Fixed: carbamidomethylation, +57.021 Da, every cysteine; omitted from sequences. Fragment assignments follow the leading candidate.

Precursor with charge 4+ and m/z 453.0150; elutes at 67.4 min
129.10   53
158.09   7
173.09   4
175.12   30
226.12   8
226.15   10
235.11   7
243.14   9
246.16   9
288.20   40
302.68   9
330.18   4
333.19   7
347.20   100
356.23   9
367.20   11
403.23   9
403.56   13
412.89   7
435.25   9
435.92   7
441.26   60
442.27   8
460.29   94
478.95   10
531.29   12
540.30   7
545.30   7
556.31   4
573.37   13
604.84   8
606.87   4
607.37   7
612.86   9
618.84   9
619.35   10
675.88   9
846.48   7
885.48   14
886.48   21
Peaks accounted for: 347.20 -> y3, 460.29 -> y4, 175.12 -> y1, 573.37 -> y5, 367.20 -> b6²⁺, 226.15 -> b2, 246.16 -> y2, 618.84 -> b10²⁺, 302.68 -> b5²⁺, 442.27 -> y4-H2O, 846.48 -> b7, 158.09 -> y1-NH3, 545.30 -> b9²⁺, 412.89 -> b10³⁺, 173.09 -> internal-TA, 330.18 -> y3-NH3
Rank 1: PKQIHEIKDFLITAR [99%]
PTMs: none; Molecular formula: C83H137N23O22; Precursor mass error: +0.0 ppm; Explained intensity: 49%; Backbone bonds with an ion: 10 of 14; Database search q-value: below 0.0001; Protein match: Large ribosomal subunit protein eL38 (NEMVEDRAFT_v1g226298, A7RKV4); Protein positions: 2-16; Organism: Nematostella vectensis; Residues whose order the peaks leave open: P1-K2, Q3-H5, K8-D9

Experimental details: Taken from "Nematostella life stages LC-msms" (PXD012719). Derived from Nematostella vectensis. The enzyme used for digestion was trypsin. Fragment spectra were generated by HCD and measured on Q Exactive.